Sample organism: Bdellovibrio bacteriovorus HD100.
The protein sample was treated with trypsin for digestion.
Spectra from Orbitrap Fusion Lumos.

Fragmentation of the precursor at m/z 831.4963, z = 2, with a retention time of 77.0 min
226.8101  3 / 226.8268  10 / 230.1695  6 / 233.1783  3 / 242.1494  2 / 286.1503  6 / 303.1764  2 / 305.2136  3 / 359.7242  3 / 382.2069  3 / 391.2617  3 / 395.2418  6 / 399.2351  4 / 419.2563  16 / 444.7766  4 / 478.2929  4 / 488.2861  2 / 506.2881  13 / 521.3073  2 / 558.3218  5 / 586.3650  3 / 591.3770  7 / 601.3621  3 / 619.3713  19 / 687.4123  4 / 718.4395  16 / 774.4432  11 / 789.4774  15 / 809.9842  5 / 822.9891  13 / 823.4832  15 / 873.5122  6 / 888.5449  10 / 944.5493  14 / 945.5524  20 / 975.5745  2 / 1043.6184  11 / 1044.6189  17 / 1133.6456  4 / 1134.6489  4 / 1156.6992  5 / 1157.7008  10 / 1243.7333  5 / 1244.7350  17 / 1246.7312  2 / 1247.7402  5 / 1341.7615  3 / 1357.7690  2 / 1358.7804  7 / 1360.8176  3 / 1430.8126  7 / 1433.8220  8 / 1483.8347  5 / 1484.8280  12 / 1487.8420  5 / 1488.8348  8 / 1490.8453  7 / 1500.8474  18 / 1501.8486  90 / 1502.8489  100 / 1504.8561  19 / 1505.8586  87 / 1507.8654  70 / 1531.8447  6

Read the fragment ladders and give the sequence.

Precursor (2+) at m/z 831.4963: neutral mass 1660.978 Da.

Here is the y series, read from the C-terminus and starting from water plus a proton (19.018):
y2 303.1764: +284.1586 = a gap consistent with Q + R
y 586.3650: +283.1886 = an unassigned stretch
y 687.4123: +101.0473 = T
y 774.4432: +87.0309 = S
y 873.5122: +99.0690 = V
y 944.5493: +71.0371 = A
y 1043.6184: +99.0691 = V
y 1156.6992: +113.0808 = L/I
y 1243.7333: +87.0341 = S
MH+ minus the last y ion: 418.25 = N with the terminal +304.21

b series (read from the N-terminus; start 1.007, a proton):
b1 419.2563: +418.2490 = N with the terminal +304.21
b2 506.2881: +87.0318 = S
b3 619.3713: +113.0832 = L/I
b4 718.4395: +99.0682 = V
b5 789.4774: +71.0379 = A
b6 888.5449: +99.0675 = V
b7 975.5745: +87.0296 = S
b9 1133.6456: +158.0711 = a gap consistent with A + S, or G + T
b10 1246.7312: +113.0856 = L/I
From the last b ion to the whole peptide (MH+, less water): 397.24 = an unassigned stretch

Joining the ladders at b 1133.6456 and y 586.3650: 57.02 = G
Joining the ladders at b 1246.7312 and y 303.1764: 113.09 = L/I

From these steps alone: (+304.21)-NSLVAVSTGLL(284.1586 Da). L stands for leucine or isoleucine, which have the same mass.

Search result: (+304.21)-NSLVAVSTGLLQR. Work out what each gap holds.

284.1586 Da is QR, whose residues add up to 284.160.
Calculated mass 1660.980 Da; observed 1660.978 Da.

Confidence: near certain, 99%
Identified fragments: 619.3713 (b3), 718.4395 (b4), 419.2563 (b1), 789.4774 (b5), 944.5493 (y9), 506.2881 (b2), 822.9891 (parent-NH3++), 1043.6184 (y10), 774.4432 (y7), 888.5449 (b6), 591.3770 (a3), 873.5122 (y8), 286.1503 (y2-NH3), 1243.7333 (y12), 1156.6992 (y11), 1134.6489 (b9 isotope), 687.4123 (y6), 478.2929 (a2), 1133.6456 (b9), 399.2351 (y3-NH3), 305.2136 (tag ion), 586.3650 (y5), 391.2617 (a1), 601.3621 (b3-H2O), 975.5745 (b7), 303.1764 (y2), 1246.7312 (b10)